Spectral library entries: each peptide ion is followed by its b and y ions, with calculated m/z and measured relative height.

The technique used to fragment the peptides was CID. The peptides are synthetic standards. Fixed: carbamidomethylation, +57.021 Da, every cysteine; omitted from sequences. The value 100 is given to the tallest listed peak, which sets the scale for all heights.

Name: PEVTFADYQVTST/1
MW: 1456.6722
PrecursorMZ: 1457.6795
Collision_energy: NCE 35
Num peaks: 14
535.2722 2 y5
574.2871 4 b5
645.3243 13 b6
698.3356 2 y6
760.3512 44 b7
884.3996 2 y8
923.4146 25 b8
1031.4680 3 y9
1051.4731 55 b9
1132.5157 32 y10
1150.5415 100 b10
1231.5841 1 y11
1251.5892 46 b11
1338.6212 40 b12

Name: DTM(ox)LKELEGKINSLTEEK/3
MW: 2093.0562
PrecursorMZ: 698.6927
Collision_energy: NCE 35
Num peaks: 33
276.1554 23 y2
364.1173 16 b3
405.1980 6 y3
410.7060 6 y7^2
467.2480 3 y8^2
477.2014 10 b4
506.2457 13 y4
517.2471 3 b9^2
531.2955 6 y9^2
559.8062 100 y10^2
605.2963 26 b5
619.3297 13 y5
624.3275 23 y11^2
637.8367 35 b11^2
680.8696 87 y12^2
706.3618 23 y6
734.3389 19 b6
738.3741 13 b13^2
745.3909 32 y13^2
794.9162 13 b14^2
809.4384 39 y14^2
820.4047 81 y7
845.4400 6 b15^2
847.4230 19 b7
865.9803 39 y15^2
909.9613 19 b16^2
933.4888 68 y8
939.4980 19 y16^2
974.4826 16 b17^2
976.4656 35 b8
1033.4871 6 b9
1118.6052 6 y10
1161.5820 6 b10

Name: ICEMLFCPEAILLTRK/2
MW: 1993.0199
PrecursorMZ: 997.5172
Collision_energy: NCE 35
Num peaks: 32
403.1646 8 b3
404.2616 5 y3
472.3004 5 y8^2
517.3456 9 y4
520.8268 4 y9^2
534.2051 13 b4
600.8421 4 y10^2
630.4297 23 y5
647.2891 8 b5
674.3763 5 y11^2
730.9183 7 y12^2
743.5138 13 y6
794.3575 12 b6
796.4386 17 y13^2
814.5509 19 y7
860.9598 27 y14^2
924.4645 9 b15^2
940.9752 32 y15^2
943.5935 27 y8
954.3882 24 b7
1040.6462 100 y9
1051.4409 3 b8
1180.4835 3 b9
1200.6769 99 y10
1251.5206 4 b10
1347.7454 88 y11
1364.6047 9 b11
1460.8293 36 y12
1477.6888 5 b12
1590.7728 5 b13
1591.8699 12 y13
1720.9125 8 y14

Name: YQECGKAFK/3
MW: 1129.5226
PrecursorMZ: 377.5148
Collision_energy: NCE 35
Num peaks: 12
147.1128 30 y1
275.6710 20 y5^2
292.1292 41 b2
294.1812 4 y2
355.6863 21 y6^2
365.2183 9 y3
383.6631 2 b6^2
420.2076 100 y7^2
421.1718 68 b3
484.2369 46 y8^2
493.3133 7 y4
550.3348 7 y5

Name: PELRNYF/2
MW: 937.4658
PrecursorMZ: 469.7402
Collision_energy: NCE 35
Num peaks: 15
166.0863 26 y1
227.1026 34 b2
305.6690 7 b5^2
329.1496 9 y2
340.1867 9 b3
356.6925 2 y5^2
387.2007 81 b6^2
421.2138 2 y6^2
443.1925 2 y3
496.2878 10 b4
599.2936 18 y4
610.3307 15 b5
712.3777 100 y5
773.3940 48 b6
841.4203 30 y6

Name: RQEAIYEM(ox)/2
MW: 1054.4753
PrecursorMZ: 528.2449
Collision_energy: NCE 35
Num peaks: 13
166.0532 15 y1
285.1670 2 b2
295.0958 17 y2
414.2096 5 b3
445.7220 9 b7^2
458.1591 81 y3
485.2467 12 b4
571.2432 7 y4
598.3307 100 b5
642.2803 3 y5
761.3940 37 b6
771.3229 1 y6
890.4366 39 b7

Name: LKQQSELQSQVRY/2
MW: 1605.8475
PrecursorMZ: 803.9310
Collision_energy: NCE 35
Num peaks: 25
242.1863 6 b2
338.1823 25 y2
370.2449 17 b3
437.2507 18 y3
498.3035 5 b4
511.7669 2 y8^2
565.3093 20 y4
585.3355 5 b5
635.3435 3 b11^2
652.3413 89 y5
683.3415 12 y11^2
713.3940 100 b12^2
714.3781 22 b6
747.3890 26 y12^2
780.3999 47 y6
827.4622 13 b7
893.4839 66 y7
955.5208 29 b8
1022.5266 36 y8
1042.5527 8 b9
1109.5586 84 y9
1170.6113 11 b10
1237.6172 63 y10
1269.6797 21 b11
1365.6757 64 y11